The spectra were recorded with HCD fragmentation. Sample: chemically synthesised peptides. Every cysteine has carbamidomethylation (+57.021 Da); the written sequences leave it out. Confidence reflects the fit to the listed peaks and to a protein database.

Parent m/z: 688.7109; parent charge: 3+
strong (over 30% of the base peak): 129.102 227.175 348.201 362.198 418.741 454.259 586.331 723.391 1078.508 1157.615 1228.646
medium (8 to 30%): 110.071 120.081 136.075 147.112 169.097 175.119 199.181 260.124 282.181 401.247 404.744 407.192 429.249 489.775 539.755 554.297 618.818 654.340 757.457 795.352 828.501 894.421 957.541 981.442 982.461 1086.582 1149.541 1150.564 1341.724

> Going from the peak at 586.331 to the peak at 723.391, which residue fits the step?
With a residue mass of 137.059, histidine (H) matches the gap of 137.060.

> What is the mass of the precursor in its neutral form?
2063.111 Da, obtained as 3 × (m/z − 1.00728).

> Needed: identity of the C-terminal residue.
Arginine, written R.

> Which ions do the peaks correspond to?
175.119 y1, 757.457 y6, 828.501 y7, 957.541 y8, 1086.582 y9, 1157.615 y10, 1228.646 y11, 1341.724 y12, 586.331 b6, 723.391 b7, 362.198 b7++, 418.741 b8++, 454.259 b9++, 489.775 b10++, 554.297 b11++, 618.818 b12++, 654.340 b13++, 199.181 LI-CO internal, 227.175 LI internal, 110.071 immonium H

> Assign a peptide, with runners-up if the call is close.
SGRTALHLAAEEANLELIR
Match probability: 99%

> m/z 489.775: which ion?
m/z 489.775 is assigned as b10++, that is, the first 10 residues (SGRTALHLAA), charge 2+.